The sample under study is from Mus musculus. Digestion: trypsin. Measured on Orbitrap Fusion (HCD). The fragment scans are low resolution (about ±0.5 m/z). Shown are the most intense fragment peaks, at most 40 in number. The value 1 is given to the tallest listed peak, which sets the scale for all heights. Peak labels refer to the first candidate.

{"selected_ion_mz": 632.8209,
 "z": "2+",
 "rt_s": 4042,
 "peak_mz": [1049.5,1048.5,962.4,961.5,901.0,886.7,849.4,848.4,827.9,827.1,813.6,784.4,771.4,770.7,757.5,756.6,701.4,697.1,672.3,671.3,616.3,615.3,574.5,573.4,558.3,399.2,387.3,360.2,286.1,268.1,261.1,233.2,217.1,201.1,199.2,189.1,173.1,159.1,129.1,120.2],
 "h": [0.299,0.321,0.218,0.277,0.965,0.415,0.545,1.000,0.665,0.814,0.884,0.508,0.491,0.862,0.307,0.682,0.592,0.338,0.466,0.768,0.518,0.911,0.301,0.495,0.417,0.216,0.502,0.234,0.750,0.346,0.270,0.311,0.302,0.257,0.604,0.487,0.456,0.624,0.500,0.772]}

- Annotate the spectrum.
  159.1: imm(W), 189.1: a2+, 217.1: b2+, 286.1: b3-H2O+, 387.3: y3+, 399.2: b4-H2O+, 573.4: y4+, 701.4: y5+, 848.4: y6+, 849.4: y6+ isotope, 961.5: y7+, 962.4: y7+ isotope, 1048.5: y8+

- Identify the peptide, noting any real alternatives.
  DTSIM[Oxidation]QWRVI - confident, 99%

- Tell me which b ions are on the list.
  b2.

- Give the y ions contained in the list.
  y3, y4, y5, y6, y7 and y8.

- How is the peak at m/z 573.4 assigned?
  For m/z 573.4, the assignment is y4+: the last 4 residues (WRVI), charge 1+.